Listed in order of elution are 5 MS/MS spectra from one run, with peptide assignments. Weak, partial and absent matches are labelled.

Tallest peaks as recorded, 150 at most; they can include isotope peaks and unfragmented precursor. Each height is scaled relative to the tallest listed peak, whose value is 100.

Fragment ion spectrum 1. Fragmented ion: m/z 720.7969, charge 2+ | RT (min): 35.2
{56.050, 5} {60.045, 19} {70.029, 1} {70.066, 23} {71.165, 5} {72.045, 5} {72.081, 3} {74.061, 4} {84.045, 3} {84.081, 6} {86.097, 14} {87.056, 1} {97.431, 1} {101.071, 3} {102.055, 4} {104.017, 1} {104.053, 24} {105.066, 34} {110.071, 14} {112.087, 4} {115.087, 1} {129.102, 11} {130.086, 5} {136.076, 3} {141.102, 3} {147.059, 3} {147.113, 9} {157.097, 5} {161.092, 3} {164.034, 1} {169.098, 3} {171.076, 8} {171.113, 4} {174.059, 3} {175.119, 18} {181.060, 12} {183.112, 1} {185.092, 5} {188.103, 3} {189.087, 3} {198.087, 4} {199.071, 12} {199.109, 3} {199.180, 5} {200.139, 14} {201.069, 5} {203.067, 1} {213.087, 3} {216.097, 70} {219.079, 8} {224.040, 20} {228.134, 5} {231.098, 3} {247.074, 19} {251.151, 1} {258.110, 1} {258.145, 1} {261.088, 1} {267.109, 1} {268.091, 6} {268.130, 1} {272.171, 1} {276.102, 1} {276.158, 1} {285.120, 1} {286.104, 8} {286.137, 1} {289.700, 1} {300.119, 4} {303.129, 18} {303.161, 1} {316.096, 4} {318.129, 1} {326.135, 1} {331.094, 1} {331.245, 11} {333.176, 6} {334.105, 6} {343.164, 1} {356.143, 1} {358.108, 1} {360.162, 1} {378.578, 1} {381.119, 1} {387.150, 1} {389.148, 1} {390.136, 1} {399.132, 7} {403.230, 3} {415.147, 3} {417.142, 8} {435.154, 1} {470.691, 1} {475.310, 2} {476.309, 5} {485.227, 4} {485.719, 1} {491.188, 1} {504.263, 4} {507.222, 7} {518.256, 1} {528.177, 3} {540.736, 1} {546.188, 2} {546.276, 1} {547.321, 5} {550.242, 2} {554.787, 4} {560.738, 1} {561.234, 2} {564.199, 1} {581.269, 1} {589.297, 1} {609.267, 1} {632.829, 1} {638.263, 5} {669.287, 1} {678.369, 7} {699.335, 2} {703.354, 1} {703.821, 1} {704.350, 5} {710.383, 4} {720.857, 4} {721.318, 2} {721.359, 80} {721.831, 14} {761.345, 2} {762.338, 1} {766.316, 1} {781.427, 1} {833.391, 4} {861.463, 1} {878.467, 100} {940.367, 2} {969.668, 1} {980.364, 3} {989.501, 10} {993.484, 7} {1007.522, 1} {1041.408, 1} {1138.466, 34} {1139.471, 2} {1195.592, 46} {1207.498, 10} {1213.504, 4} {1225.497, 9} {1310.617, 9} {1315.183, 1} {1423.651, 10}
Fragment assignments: y1 at 147.113, y2 at 276.158, y3 at 333.176, y4 at 507.222, y5 at 638.263, y6 at 766.316, y7 at 940.367, y7++ at 470.691, y8 at 1041.408, y9 at 1138.466, y10 at 1225.497, b2 at 216.097, b3 at 303.129, y1-H2O at 129.102, y1-NH3 at 130.086, y2-H2O at 258.145, y10-H2O at 1207.498, b2-H2O at 198.087, b2-NH3 at 199.071, b3-H2O at 285.120, b3-NH3 at 286.104, a1 at 60.045, a2 at 188.103, int SPT-H2O at 268.130, int SPT at 286.137, imm. P at 70.066, imm. T at 74.061, imm. E-H2O at 84.045, imm. K-NH3 at 84.081, imm. Q at 101.071, imm. E at 102.055, imm. M at 104.053, y9 13C at 1139.471
Rank 1: SQSPTC(+71.04)QMC(+71.04)GEK (prob. 0.99)
Elemental formula: C55H93N17O22S3
Bond coverage: 10 of 11
Neutral mass: 1439.579 Da
Likely co-fragmented peptide: NIDEHANEDVER/2 at m/z 720.82, with y1 at 175.119, b2 at 228.134, b3 at 343.164, y3 at 403.230, y4 at 518.256, y6 at 761.345, y10 at 1213.504

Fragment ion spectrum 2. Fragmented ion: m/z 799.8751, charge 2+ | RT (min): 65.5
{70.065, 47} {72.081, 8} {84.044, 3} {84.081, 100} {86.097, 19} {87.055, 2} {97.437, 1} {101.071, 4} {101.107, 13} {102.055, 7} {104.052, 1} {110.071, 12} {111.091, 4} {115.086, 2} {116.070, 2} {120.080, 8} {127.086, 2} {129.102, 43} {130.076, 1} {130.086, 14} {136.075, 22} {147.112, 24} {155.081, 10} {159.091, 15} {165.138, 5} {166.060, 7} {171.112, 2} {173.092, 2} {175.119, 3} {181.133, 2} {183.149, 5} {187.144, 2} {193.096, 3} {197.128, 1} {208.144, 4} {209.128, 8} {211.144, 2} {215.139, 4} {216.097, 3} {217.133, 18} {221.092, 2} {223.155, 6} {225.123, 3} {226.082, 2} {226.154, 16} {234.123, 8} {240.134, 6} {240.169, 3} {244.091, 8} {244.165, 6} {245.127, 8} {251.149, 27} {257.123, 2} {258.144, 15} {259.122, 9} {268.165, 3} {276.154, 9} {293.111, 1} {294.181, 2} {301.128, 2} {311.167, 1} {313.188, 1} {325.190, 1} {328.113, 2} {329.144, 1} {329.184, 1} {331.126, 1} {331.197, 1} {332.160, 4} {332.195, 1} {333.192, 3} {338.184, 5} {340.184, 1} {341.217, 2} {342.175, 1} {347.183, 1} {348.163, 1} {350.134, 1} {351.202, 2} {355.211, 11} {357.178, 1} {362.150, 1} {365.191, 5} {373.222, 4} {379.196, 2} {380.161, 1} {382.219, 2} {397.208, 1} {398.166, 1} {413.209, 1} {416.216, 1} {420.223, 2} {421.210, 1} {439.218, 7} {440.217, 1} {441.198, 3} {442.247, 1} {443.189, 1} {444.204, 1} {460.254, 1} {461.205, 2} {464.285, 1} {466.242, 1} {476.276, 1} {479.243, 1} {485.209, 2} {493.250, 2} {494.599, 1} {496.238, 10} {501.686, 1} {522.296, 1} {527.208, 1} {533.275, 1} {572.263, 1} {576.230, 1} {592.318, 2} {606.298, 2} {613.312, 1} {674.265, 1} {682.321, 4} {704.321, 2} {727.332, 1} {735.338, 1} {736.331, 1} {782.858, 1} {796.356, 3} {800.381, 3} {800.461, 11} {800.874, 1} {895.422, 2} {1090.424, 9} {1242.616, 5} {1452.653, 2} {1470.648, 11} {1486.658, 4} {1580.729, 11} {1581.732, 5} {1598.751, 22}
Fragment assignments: y1 at 147.112, y2 at 276.154, y3 at 439.218, y4 at 496.238, y5 at 682.321, y6 at 796.356, y7 at 895.422, y12 at 1470.648, b2 at 226.154, b3 at 373.222, b4 at 460.254, b6 at 704.321, b12 at 1452.653, y1-H2O at 129.102, y1-NH3 at 130.086, y2-H2O at 258.144, y3-H2O at 421.210, b2-H2O at 208.144, b2-NH3 at 209.128, b3-H2O at 355.211, b4-H2O at 442.247, b5-NH3 at 572.263, a1 at 101.107, p at 1598.751, int DVN at 329.144, int PFS at 332.160, int GYE at 350.134, int PFSE at 461.205, int PFSED at 576.230, imm. P at 70.065, imm. V at 72.081, imm. E-H2O at 84.044, imm. K-NH3 at 84.081, imm. N at 87.055, imm. E at 102.055, imm. F at 120.080, imm. Y at 136.075, imm. W at 159.091
Rank 1: KPFSEDVNWGYEK (prob. 0.99)
Elemental formula: C74H103N17O23
Bond coverage: 11 of 12
Neutral mass: 1597.736 Da

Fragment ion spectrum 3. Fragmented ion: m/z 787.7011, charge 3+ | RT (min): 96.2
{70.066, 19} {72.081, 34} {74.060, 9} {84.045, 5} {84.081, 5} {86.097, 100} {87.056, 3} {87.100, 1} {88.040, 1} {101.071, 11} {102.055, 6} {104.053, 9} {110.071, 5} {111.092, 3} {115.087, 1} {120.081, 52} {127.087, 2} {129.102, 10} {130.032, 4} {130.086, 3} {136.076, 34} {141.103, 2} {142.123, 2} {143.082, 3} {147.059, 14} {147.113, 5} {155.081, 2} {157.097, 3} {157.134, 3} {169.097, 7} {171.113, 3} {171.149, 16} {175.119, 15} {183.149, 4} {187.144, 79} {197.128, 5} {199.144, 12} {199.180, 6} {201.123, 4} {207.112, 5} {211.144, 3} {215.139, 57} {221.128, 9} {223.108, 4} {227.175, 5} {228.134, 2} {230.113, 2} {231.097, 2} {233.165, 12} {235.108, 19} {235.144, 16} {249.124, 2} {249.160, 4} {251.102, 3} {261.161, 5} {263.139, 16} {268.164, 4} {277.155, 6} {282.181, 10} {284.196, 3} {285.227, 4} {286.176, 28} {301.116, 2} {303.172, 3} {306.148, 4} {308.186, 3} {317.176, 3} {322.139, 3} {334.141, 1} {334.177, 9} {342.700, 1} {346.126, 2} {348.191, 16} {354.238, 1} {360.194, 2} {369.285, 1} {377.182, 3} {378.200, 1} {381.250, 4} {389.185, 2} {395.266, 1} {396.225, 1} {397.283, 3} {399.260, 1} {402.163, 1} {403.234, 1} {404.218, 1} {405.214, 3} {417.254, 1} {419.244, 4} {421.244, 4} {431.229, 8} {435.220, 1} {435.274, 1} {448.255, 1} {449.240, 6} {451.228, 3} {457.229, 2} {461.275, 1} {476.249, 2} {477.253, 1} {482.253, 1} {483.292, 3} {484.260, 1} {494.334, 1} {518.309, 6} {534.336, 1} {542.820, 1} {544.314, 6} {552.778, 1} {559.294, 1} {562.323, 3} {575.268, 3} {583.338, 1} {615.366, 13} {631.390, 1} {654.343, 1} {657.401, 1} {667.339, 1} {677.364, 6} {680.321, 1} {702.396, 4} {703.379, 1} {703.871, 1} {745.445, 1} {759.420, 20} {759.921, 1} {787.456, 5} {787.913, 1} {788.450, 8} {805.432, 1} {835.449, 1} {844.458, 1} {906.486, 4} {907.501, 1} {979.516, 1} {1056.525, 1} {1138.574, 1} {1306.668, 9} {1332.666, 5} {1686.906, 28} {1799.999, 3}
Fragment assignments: y1 at 175.119, y3 at 419.244, y4 at 518.309, y5 at 615.366, y5++ at 308.186, y6 at 702.396, y7 at 759.420, y8 at 906.486, b2 at 263.139, b3 at 334.177, b4 at 405.214, b5 at 476.249, y6-H2O++ at 342.700, a2 at 235.144, a5 at 448.255, int TED at 346.126, int YAAA at 377.182, int C(+71.04)LT at 389.185, imm. P at 70.066, imm. V at 72.081, imm. T at 74.060, imm. E-H2O at 84.045, imm. L/I at 86.097, imm. D at 88.040, imm. E at 102.055, imm. M at 104.053, imm. F at 120.081, imm. Y at 136.076, imm. L/I 13C at 87.100, b5 13C at 477.253
Rank 1: VYAAATEDMDC(+71.04)LTFGSPVLMR (prob. 0.99)
Elemental formula: C102H161N25O33S3
Bond coverage: 11 of 20
Neutral mass: 2360.081 Da
Likely co-fragmented peptide: TLAYLLPAIVHINHQPYLER/3 at m/z 787.78, with b2 at 215.139, b3 at 286.176, b4 at 449.240, b5 at 562.323, y5 at 677.364, y8 at 1056.525, y10 at 1306.668, y14 at 1686.906, y15 at 1799.999

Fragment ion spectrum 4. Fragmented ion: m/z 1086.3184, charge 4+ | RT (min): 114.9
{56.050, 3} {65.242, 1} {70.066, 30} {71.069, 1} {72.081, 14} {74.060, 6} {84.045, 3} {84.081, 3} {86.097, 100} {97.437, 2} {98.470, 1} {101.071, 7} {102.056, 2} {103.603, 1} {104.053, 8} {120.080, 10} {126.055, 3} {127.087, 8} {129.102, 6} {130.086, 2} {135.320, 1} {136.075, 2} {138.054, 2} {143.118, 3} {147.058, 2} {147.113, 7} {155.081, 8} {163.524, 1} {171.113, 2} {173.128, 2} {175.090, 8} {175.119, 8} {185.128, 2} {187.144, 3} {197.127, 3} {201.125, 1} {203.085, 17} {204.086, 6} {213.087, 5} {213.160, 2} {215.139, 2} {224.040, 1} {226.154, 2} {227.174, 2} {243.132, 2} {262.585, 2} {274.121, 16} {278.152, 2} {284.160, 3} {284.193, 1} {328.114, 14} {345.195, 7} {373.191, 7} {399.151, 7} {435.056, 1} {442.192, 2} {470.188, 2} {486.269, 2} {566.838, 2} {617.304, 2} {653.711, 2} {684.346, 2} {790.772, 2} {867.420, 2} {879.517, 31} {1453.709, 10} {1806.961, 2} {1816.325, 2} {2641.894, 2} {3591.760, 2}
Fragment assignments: y1 at 175.119, y7 at 879.517, y10++ at 566.838, b2 at 203.085, b3 at 274.121, b4 at 373.191, b5 at 486.269, b14-H2O at 1453.709, a2 at 175.090, a4 at 345.195, int PG-CO at 127.087, int AV-CO at 143.118, int PG at 155.081, int AV at 171.113, int SL-CO at 173.128, int LT-CO at 187.144, int VP at 197.127, int SL at 201.125, int PD at 213.087, int VL at 213.160, int LT at 215.139, int LL at 227.174, int PDD at 328.114, int PDDA at 399.151, int PDDAA at 470.188, imm. P at 70.066, imm. V at 72.081, imm. T at 74.060, imm. L/I at 86.097, imm. M at 104.053, imm. F at 120.080, imm. Y at 136.075, imm. P 13C at 71.069, b2 13C at 204.086
Rank 1: AMAVLTDHPYASLTLPDDAAADC(+71.04)LFLRPGLPGVPPFLLHR (prob. 0.60)
Neutral mass: 4341.244 Da

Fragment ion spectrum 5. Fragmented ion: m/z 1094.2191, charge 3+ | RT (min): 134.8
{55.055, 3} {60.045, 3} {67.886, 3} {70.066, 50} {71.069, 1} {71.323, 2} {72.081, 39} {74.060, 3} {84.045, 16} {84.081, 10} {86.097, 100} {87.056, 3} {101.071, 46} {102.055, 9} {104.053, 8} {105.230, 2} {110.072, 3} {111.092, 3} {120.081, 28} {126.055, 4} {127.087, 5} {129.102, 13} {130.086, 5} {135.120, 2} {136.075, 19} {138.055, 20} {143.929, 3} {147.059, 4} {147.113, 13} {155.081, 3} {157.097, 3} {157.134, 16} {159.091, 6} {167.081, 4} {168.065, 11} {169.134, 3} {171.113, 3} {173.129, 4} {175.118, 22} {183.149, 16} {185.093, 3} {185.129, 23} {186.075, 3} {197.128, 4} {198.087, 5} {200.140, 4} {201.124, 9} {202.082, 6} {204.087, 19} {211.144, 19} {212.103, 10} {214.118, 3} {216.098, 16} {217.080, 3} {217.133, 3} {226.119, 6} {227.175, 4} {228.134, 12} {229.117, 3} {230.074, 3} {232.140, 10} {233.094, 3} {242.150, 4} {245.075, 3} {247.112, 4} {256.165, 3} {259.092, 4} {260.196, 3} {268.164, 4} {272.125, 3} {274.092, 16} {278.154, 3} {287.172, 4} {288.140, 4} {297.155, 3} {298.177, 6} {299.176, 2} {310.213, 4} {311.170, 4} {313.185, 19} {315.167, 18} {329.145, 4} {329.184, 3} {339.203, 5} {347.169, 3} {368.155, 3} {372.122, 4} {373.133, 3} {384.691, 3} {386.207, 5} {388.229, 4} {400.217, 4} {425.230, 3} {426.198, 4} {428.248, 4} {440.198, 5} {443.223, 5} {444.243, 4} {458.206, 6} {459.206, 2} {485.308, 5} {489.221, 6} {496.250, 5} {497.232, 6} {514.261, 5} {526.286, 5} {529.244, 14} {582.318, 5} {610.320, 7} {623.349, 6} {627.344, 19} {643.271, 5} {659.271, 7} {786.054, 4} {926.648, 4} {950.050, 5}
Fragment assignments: y1 at 175.118, y6++ at 384.691, b2 at 185.129, b3 at 313.185, b4 at 400.217, b5 at 514.261, b6 at 627.344, b5-H2O at 496.250, b5-NH3 at 497.232, b6-NH3 at 610.320, a2 at 157.134, int SNI-H2O at 297.155, int SNI at 315.167, int SNII at 428.248, int LQSN at 443.223, imm. S at 60.045, imm. P at 70.066, imm. V at 72.081, imm. E-H2O at 84.045, imm. L/I at 86.097, imm. N at 87.056, imm. Q at 101.071, imm. E at 102.055, imm. M at 104.053, imm. H at 110.072, imm. F at 120.081, imm. P 13C at 71.069
Rank 1: ALQSNIIPFC(+71.04)DEVMQLLLENLGNENVHR (prob. 0.90)
Elemental formula: C142H230N40O45S2
Bond coverage: 7 of 27
Neutral mass: 3279.635 Da

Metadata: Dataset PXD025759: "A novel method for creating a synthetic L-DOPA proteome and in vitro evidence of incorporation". Species of origin: Homo sapiens. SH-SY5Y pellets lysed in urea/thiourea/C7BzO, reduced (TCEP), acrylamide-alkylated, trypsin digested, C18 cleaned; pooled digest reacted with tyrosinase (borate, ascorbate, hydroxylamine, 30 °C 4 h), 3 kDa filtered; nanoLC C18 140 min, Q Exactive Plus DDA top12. Recorded for this sample: strain: SH-SY5Y; material: cell lysate tryptic digest (pooled, untreated cells); treatment: none (unconverted control digest); dose: none. For digestion, trypsin was used.